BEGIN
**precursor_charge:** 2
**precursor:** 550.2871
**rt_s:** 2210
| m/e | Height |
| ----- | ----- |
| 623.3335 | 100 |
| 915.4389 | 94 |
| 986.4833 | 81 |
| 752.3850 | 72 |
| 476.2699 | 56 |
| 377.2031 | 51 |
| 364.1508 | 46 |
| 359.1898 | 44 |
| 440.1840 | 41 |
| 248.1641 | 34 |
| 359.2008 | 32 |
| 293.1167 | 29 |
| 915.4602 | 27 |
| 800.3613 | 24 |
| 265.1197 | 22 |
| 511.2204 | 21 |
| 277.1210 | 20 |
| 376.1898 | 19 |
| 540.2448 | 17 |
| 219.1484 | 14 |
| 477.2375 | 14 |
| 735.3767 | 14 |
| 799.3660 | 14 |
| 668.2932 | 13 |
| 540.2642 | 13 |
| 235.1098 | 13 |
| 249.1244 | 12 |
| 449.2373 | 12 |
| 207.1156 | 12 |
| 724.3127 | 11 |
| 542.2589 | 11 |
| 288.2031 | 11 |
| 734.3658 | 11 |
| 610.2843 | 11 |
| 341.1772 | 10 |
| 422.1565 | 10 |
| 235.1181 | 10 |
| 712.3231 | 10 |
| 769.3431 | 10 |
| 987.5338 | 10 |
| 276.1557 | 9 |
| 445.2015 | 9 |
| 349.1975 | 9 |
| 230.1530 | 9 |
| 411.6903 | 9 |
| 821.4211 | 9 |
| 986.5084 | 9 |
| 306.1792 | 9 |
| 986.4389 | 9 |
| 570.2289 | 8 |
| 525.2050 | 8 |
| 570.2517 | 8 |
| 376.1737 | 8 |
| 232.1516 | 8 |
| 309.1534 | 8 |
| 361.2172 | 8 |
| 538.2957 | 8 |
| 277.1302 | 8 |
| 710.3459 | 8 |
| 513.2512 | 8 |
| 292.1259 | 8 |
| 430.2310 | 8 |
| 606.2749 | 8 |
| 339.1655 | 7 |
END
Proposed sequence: IAYEFVETK - 0.99
Modified residues: none
Share of listed intensity explained: 56%
Cleavages seen: 7 of 8
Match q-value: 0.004
Precursor neutral mass: 1098.560 Da
Residues whose order the peaks leave open: T8-K9
Fragment assignments:
230.1530,y2-18
235.1098,int. AY
248.1641,y2
359.1898,y3-18
364.1508,int. AYE
376.1898,int. EFV
377.2031,y3
440.1840,int. YEF
449.2373,a4
476.2699,y4
477.2375,b4
511.2204,int. AYEF
623.3335,y5
734.3658,y6-18
752.3850,y6
915.4389,y7
986.4833,y8

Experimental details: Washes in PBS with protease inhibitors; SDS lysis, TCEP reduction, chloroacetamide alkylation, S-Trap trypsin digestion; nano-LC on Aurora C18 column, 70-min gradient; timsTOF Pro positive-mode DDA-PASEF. Digestion of the proteins employed trypsin. Which instrument? timsTOF Pro.